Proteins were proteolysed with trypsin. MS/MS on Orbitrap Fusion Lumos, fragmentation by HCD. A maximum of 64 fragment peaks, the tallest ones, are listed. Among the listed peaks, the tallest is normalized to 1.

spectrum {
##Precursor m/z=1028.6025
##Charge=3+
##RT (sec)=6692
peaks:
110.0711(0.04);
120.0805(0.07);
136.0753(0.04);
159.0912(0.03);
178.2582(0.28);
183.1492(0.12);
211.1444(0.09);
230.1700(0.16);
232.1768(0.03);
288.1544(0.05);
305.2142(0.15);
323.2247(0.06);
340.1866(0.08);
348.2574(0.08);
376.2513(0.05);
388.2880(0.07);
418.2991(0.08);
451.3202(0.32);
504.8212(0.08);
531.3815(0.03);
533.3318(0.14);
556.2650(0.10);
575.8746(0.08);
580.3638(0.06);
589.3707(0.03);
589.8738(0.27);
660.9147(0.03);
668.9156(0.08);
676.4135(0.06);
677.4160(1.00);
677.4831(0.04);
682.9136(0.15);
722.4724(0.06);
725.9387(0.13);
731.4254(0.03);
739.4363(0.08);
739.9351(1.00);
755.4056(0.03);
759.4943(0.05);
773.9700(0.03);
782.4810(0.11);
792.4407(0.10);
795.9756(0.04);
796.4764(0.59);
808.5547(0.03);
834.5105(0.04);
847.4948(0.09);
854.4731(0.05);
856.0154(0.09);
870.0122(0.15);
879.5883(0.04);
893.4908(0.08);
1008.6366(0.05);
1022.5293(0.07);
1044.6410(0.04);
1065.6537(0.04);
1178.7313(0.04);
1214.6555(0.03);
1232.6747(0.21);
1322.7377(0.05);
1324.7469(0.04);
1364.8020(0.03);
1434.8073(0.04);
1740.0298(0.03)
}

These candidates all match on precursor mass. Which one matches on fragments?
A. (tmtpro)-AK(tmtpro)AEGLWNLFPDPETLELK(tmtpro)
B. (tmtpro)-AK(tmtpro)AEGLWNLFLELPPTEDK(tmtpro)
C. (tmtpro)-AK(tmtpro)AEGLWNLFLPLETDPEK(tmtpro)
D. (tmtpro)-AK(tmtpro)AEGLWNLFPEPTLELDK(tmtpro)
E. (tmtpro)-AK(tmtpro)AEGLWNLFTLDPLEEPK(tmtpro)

C fits best. Count of matched b and y ions: 15 for A, 17 for B, 20 for C, 15 for D and 16 for E.

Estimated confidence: 90%
Fragment assignments: imm. F (120.0805); imm. W (159.0912); internal LP-CO (183.1492); internal LP (211.1444); cleaved tag (305.2142); internal PLE (340.1866); a1 (348.2574); b1 (376.2513); y1 (451.3202); b4(2+) (504.8212); b5(2+) (533.3318); internal PLETD (556.2650); y2 (580.3638); b6(2+) (589.8738); y3 (677.4160); b7(2+) (682.9136); b8-NH3(2+) (731.4254); b8(2+) (739.9351); y4 (792.4407); b9(2+) (796.4764); b2 (808.5547); b10(2+) (870.0122); b3 (879.5883); y5 (893.4908); b4 (1008.6366); y6 (1022.5293); b5 (1065.6537); b6 (1178.7313); y8-H2O (1214.6555); y8 (1232.6747)